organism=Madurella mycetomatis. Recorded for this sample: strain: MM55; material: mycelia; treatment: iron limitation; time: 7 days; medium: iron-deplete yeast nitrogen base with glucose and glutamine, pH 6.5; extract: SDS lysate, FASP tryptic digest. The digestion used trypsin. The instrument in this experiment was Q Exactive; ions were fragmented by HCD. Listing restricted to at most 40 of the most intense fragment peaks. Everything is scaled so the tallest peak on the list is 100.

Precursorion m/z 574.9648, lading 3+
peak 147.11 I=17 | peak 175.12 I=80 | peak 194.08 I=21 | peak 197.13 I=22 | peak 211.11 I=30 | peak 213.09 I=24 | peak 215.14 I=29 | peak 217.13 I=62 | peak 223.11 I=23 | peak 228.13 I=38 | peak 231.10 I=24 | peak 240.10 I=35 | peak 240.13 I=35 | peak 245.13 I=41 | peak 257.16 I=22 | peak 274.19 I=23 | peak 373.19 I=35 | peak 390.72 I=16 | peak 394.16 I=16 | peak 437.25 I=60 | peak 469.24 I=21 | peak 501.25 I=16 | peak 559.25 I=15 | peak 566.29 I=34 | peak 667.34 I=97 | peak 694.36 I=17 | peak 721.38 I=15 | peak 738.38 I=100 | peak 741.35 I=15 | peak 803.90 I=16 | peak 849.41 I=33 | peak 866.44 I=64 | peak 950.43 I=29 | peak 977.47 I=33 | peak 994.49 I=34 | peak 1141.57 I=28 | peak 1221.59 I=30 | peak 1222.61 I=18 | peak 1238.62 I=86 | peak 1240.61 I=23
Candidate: VQEKPFQQATEYVR
Match confidence: 99%
Close rivals: none
Molecular formula: C77H119N21O24
Intensity explained: 75%
Bond coverage: 11 of 13
Protein match: alcohol dehydrogenase (MMYC01_200737, A0A175WGF1)
Position in protein: 253-266
Measured neutral mass: 1721.873 Da
Termini: one end was not made by the enzyme
Stretches of unproven order: V1-Q2, E3-K4
Fragment ions:
- 175.12: y1
- 211.11: b2-NH3
- 213.09: int(TE-H2O)
- 217.13: int(PF-CO)
- 228.13: b2
- 231.10: int(TE)
- 245.13: int(PF)
- 257.16: y2-NH3
- 274.19: y2
- 373.19: int(PFQ)
- 394.16: int(TEY)
- 437.25: y3
- 501.25: int(PFQQ)
- 566.29: y4
- 667.34: y5
- 738.38: y6
- 803.90: y13-NH3++
- 849.41: y7-NH3
- 866.44: y7
- 977.47: y8-NH3
- 994.49: y8
- 1141.57: y9
- 1221.59: y10-NH3
- 1238.62: y10